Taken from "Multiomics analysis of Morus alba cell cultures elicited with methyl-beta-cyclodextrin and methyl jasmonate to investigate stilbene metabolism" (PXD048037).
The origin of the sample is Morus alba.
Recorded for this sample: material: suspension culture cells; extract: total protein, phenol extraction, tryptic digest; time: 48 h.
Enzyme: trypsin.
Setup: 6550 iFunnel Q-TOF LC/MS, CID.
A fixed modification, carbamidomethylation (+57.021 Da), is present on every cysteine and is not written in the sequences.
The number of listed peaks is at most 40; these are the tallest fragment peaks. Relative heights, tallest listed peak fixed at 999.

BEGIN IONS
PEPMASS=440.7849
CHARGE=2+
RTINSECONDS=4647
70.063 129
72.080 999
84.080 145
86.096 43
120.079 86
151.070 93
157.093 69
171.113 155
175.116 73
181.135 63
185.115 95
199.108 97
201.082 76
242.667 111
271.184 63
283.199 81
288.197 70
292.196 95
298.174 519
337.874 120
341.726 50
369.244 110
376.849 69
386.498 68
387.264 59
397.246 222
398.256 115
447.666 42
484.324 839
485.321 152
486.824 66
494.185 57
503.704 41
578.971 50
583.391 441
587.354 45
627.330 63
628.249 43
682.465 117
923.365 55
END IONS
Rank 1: (fo)-GLVVPVLR 0.85; alternatively something else 0.15
PTMs: formylation on the N-terminus
Theoretical neutral mass: 879.5542 Da
Error: +1.2 ppm
Backbone bonds with an ion: 4 of 7
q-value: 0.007
Protein match: dihydrolipoyllysine-residue succinyltransferase (L484_011938, W9R4B7)
Location: 297-304
Neutral mass: 879.555 Da
Residues the ladder does not order: G1-L2, P5-L7
Identified fragments:
72.080 imm. V
484.324 y4
298.174 b3
583.391 y5
397.246 b4
171.113 a2
70.063 imm. P
682.465 y6
242.667 y4++
199.108 b2
292.196 y5++
175.116 y1
86.096 imm. L/I